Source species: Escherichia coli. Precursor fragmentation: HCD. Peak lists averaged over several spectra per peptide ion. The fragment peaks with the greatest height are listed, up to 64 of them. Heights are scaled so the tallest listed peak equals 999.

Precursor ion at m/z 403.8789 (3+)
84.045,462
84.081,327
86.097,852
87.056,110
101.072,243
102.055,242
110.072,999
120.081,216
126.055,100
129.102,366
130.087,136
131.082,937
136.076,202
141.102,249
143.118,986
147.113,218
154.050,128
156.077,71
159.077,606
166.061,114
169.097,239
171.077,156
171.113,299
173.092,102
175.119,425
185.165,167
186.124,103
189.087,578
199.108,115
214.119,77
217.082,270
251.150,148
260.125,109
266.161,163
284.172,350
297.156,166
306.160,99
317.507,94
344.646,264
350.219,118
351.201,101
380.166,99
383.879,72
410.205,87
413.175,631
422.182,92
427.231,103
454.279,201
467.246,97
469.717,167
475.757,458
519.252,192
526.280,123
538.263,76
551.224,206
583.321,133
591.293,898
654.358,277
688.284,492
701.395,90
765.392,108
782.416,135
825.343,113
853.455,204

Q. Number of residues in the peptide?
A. The peptide is 12 residues long.

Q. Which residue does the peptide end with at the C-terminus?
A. Lysine [K].

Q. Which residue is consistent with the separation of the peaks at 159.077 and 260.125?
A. Gap: 101.048 | Match: threonine (T) | Residue mass: 101.048

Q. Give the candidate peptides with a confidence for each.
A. {"SATPAQAQ(deam)AVHK": "confident, 99%"}

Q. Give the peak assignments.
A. 147.113: y1; 284.172: y2; 454.279: y4; 583.321: y5; 654.358: y6; 782.416: y7; 853.455: y8; 427.231: y8²⁺; 475.757: y9²⁺; 317.507: y9³⁺; 526.280: y10²⁺; 159.077: b2; 260.125: b3; 129.102: y1-H2O; 130.087: y1-NH3; 266.161: y2-H2O; 765.392: y7-NH3; 467.246: y9-NH3²⁺; 410.205: b5-H2O; 538.263: b6-H2O; 131.082: a2; 297.156: int. PAQ; 84.045: immonium Q-NH3; 84.081: immonium K-NH3; 101.072: immonium Q; 110.072: immonium H